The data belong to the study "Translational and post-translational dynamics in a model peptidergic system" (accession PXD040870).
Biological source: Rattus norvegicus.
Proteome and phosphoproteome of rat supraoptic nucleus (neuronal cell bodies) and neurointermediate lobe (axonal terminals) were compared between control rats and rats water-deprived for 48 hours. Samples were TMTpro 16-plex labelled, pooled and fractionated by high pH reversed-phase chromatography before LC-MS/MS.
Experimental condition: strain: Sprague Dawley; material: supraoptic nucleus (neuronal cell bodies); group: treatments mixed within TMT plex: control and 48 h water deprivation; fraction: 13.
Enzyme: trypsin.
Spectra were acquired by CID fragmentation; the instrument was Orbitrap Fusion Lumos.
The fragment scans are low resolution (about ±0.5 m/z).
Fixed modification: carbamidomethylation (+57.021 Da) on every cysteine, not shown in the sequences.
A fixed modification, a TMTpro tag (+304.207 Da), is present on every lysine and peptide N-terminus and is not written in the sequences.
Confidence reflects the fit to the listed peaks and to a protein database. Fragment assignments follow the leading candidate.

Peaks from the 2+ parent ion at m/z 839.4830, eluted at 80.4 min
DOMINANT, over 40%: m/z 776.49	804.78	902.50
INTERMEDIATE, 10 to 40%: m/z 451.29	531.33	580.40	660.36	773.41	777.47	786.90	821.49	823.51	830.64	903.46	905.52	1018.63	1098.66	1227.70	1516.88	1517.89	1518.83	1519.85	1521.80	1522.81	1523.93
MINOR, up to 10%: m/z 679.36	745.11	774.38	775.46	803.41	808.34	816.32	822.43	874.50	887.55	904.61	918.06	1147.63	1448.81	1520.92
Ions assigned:
451.29: y1 +K
580.40: y2 +E
679.36: y3 +V
776.49: y4 +P
905.52: y5 +E
1018.63: y6 +L
1147.63: y7 +E
531.33: b2 +PE
660.36: b3 +E
773.41: b4 +L
902.50: b5 +E
1098.66: b7 +PV
1227.70: b8 +E
887.55: y5-H2O
874.50: a5
830.64: p-H2O 2+
774.38: b4 isotope
777.47: y4 isotope
903.46: b5 isotope
Best match: PEELEPVEK
Match probability: 0.99
PTMs: only the fixed ones | Chemical formula: C63[13C]14H126N12[15N]4O24 | Theoretical neutral mass: 1676.9482 Da | Error: +1.9 ppm | Share of listed intensity explained: 59% | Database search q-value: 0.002 | Protein: Microtubule-associated protein 1B (Map1b, P15205) | Location: 902-910 | Species: Rattus norvegicus | Residues whose order the peaks leave open: P1-E2